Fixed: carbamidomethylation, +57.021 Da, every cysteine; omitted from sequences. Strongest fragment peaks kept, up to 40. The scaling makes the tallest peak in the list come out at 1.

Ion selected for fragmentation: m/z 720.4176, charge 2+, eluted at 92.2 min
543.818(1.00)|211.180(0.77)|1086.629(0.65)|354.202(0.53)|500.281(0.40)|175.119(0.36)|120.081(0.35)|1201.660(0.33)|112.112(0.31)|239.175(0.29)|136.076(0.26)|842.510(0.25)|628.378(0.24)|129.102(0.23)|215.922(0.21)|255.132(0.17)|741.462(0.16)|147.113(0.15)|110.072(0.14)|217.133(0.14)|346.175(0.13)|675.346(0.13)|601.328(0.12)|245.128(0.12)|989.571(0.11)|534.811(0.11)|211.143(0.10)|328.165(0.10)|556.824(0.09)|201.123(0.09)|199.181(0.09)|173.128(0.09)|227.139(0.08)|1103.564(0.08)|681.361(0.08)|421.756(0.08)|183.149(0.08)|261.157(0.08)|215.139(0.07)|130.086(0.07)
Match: (+26)-VLDPFTIKPLDR, 85%
Calculated monoisotopic mass: 1438.8184 Da | Matched intensity: 74% | Protein match: Transketolase (Tkt, P40142) | Position in protein: 531-542 | Organism: Mus musculus | Measured neutral mass: 1438.821 Da | Order not fixed by the main ion series: V1-L2, P9-D11
Labelled peaks: 175.119 is y1, 500.281 is y4, 628.378 is y5, 741.462 is y6, 842.510 is y7, 421.756 is y7²⁺, 989.571 is y8, 1086.629 is y9, 543.818 is y9²⁺, 1201.660 is y10, 601.328 is y10²⁺, 239.175 is b2, 354.202 is b3, 534.811 is y9-H2O²⁺, 681.361 is b6-H2O, 211.180 is a2, 183.149 is int(PL-CO), 211.143 is int(PL), 215.139 is int(TI), 217.133 is int(PF-CO), 245.128 is int(PF), 328.165 is int(PFT-H2O), 346.175 is int(PFT), 120.081 is F immonium

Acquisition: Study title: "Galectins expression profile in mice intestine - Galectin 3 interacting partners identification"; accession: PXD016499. Biological source: Mus musculus. Sample details: strain: C57BL/6; material: jejunum enterocytes. Proteolysis was carried out with trypsin. These are HCD spectra.